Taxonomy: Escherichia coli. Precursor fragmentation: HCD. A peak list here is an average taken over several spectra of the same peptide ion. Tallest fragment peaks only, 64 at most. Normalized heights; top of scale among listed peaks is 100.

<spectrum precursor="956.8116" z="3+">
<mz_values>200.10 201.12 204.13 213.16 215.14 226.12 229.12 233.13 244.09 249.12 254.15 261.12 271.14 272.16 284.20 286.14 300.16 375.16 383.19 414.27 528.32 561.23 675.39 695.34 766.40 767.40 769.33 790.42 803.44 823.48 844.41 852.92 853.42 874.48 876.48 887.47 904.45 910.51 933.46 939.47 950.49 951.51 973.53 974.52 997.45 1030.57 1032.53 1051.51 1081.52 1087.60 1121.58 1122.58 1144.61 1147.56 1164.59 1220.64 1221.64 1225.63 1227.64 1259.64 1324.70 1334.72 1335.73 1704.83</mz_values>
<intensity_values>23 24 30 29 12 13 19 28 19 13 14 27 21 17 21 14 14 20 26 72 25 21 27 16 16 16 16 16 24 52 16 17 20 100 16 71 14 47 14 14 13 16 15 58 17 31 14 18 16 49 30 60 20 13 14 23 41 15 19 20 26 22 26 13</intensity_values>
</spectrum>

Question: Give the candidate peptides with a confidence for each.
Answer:
  GITFEFINELPYNADNGVAQFNPLGK 99%

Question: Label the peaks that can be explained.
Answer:
ion	m/z
y2+	204.13
b3-H2O+	254.15
internal NGV	271.14
b3+	272.16
internal PYN	375.16
y4+	414.27
y5+	528.32
internal PYNAD	561.23
y6+	675.39
b6+	695.34
b7-H2O+	790.42
y7+	803.44
y16-NH3++	844.41
y16++	852.92
y16++ isotope	853.42
y8+	874.48
b8-H2O+	904.45
y9+	973.53
y10+	1030.57
b9+	1051.51
y11+	1144.61
b10-NH3+	1147.56
b10+	1164.59
y12+	1259.64
y16+	1704.83

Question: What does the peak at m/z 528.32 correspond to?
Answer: The ion at m/z 528.32 is y5+, corresponding to the last 5 residues (NPLGK), charge 1+.

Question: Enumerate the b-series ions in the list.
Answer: b3, b6, b9 and b10.

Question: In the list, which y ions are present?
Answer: y2, y4, y5, y6, y7, y8, y9, y10, y11, y12 and y16.

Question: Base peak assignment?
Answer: At m/z 874.48 the ion is y8+, which denotes the last 8 residues (AQFNPLGK), charge 1+.